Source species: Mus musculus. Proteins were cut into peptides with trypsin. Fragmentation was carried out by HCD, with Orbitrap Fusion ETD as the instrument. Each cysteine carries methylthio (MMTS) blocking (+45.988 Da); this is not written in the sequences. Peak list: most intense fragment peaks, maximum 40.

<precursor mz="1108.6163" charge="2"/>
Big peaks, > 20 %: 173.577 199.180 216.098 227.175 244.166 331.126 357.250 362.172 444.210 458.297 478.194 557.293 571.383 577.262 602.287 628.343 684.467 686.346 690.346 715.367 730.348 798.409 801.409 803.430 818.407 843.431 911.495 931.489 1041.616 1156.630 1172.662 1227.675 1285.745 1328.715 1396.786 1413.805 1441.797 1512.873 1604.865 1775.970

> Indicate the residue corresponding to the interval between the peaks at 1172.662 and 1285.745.
Observed difference: 113.083. Matching residue: leucine or isoleucine (L/I). Residue mass: 113.084.

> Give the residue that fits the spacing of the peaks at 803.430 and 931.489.
Delta = 128.059; match: glutamine (Q) (residue mass 128.059).

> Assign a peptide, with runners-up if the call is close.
{"LLSQDFVQIMEDIILTLPK": "high"}

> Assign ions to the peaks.
mz,ion
1413.805,y12
1172.662,y10
244.166,y2
331.126,int. SQD
1285.745,y11
571.383,y5
227.175,b2
1512.873,y13
199.180,a2
458.297,y4
1041.616,y9
216.098,int. SQ
1396.786,y12-NH3
357.250,y3
478.194,int. SQDF
931.489,b8
686.346,b6-H2O
557.293,b5
803.430,b7
684.467,y6
444.210,int. LSQD
362.172,int. DFV

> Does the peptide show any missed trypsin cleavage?
Zero.

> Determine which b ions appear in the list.
b2, b5, b7 and b8.

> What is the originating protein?
Probable ATP-dependent RNA helicase DDX6 (Ddx6, P54823), residues 251 to 269.

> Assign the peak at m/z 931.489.
The peak at m/z 931.489 is b8: the first 8 residues (LLSQDFVQ), charge 1+.